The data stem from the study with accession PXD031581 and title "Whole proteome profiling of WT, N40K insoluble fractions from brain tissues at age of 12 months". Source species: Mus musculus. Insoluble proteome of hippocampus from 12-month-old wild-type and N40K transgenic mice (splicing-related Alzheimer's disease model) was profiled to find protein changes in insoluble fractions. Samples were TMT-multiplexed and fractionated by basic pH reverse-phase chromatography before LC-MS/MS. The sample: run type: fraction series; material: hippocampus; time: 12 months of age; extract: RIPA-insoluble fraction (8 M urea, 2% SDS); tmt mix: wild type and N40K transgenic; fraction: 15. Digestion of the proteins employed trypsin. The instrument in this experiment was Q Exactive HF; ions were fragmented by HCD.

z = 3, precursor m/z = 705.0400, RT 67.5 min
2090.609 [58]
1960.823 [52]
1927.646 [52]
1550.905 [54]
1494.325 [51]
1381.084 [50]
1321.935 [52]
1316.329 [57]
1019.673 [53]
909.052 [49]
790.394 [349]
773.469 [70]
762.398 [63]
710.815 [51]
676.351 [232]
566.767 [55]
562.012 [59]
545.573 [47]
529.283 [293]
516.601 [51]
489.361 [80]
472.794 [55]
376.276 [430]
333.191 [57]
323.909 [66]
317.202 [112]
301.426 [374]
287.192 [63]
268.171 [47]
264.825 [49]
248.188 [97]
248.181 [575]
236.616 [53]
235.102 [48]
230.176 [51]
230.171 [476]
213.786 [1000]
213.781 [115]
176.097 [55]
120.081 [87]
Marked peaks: 376.28 is y1+; 489.36 is y2+; 317.20 is b1+; 529.28 is b3+; 676.35 is b4+; 790.39 is b5+; 773.47 is y5-CH4SO+; 762.40 is a5+; 120.08 is immonium F; 230.17 is tag ion
Candidate sequences:
1. [+229.1629]-SPDFNLTGSQSNM[+15.9949]LK[+229.1629] (fairly high, 90%)
Modifications: a TMT 6/10/11-plex tag on the N-terminus, oxidation on M13 and a TMT 6/10/11-plex tag on K15 | Elemental formula: C85[13C]8H151N21[15N]2O30S | Backbone bonds with an ion: 6 of 14 | Source protein: Glutamate receptor ionotropic, NMDA 2A (Grin2a, P35436) | Protein positions: 882-896 | Species: Mus musculus | Observed mass: 2112.098 Da